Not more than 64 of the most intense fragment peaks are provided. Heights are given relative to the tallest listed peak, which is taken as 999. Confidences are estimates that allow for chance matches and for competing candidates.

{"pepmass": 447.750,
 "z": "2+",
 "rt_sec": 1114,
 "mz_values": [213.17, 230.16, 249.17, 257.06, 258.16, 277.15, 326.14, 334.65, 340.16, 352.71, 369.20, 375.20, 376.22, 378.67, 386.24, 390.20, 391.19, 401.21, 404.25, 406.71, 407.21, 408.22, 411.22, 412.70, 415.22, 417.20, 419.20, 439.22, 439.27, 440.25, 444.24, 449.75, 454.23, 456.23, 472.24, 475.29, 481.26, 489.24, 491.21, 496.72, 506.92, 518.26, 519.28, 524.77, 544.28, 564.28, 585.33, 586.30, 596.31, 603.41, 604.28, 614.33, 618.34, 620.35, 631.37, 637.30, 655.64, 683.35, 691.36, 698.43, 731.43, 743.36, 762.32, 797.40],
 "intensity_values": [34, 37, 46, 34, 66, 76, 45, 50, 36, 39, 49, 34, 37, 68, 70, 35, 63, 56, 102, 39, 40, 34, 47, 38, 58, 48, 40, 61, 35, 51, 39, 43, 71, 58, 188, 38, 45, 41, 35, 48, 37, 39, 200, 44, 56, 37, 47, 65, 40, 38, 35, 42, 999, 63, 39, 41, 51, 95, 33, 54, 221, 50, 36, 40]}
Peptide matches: {"YIVDKEK": "90%"}
Elemental formula: C41H67N9O13; Explained intensity: 42%; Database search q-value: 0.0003
Fragment assignments:
ion	m/z
b2	277.15
b3	376.22
y3-H2O	386.24
y3	404.25
internal VDKE	472.24
y4	519.28
y5	618.34
y6	731.43

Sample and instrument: Organism of origin: Phocaeicola dorei CL02T00C15. Recorded for this sample: strain: CL02T00C15; medium: SAB+ broth. The proteins underwent trypsin digestion. Measurements were performed with timsTOF Pro as the instrument.